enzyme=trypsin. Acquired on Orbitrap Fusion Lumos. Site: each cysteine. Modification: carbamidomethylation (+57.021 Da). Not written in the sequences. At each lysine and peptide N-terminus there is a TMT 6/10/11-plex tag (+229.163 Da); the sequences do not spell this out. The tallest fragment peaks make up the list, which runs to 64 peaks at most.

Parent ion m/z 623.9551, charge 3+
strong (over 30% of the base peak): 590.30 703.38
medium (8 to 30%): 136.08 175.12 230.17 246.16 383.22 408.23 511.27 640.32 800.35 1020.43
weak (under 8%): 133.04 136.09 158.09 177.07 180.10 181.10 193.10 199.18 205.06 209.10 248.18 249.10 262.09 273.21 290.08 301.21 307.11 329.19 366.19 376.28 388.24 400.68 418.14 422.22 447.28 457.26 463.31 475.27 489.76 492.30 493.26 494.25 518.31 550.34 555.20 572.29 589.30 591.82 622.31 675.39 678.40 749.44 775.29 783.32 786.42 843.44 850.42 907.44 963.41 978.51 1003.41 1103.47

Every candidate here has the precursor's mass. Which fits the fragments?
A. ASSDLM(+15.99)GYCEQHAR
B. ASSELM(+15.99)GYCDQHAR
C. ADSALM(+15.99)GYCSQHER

Candidate A. b and y ions that find a matching peak: 16 for A, 7 for B and 2 for C.

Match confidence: 0.99
What each peak is:
175.12 → y1
246.16 → y2
383.22 → y3
511.27 → y4
640.32 → y5
800.35 → y6
400.68 → y6^2
963.41 → y7
1020.43 → y8
301.21 → b1
388.24 → b2
475.27 → b3
590.30 → b4
703.38 → b5
850.42 → b6
907.44 → b7
158.09 → y1-NH3
366.19 → y3-NH3
493.26 → y4-H2O
494.25 → y4-NH3
622.31 → y5-H2O
783.32 → y6-NH3
1003.41 → y8-NH3
1103.47 → y9-CH4SO
457.26 → b3-H2O
572.29 → b4-H2O
786.42 → b6-CH4SO
843.44 → b7-CH4SO
273.21 → a1
447.28 → a3
675.39 → a5
177.07 → int M(+15.99)G-CO
205.06 → int M(+15.99)G
209.10 → int HA
262.09 → int CE-CO
290.08 → int CE
418.14 → int CEQ
555.20 → int CEQH
133.04 → imm(C(cam))
136.08 → imm(Y)
230.17 → intact tag